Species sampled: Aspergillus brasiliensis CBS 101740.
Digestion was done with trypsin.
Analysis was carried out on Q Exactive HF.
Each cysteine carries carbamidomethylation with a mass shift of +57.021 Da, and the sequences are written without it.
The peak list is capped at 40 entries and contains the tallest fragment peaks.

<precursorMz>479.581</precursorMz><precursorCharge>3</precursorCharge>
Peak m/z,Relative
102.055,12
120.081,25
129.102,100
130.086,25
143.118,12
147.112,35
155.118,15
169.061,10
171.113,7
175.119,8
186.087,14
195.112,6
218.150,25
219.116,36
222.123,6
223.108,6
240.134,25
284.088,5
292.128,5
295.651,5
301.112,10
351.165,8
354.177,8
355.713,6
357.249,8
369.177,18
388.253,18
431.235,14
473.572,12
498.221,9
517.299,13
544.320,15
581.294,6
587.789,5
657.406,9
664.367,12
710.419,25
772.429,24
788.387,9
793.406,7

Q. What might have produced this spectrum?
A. EKEEKEFEGLAK (firm, 99%)

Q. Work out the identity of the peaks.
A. 129.102 (y(1)-H2O), 147.112 (y(1)), 120.081 (imm F), 240.134 (b(2)-H2O), 218.150 (y(2)), 130.086 (y(1)-NH3), 388.253 (y(4)), 369.177 (b(3)-H2O), 517.299 (y(5)), 102.055 (a(1)), 664.367 (y(6)), 473.572 (precursor-H2O+++), 498.221 (b(4)-H2O), 793.406 (y(7)), 581.294 (y(10)-H2O++)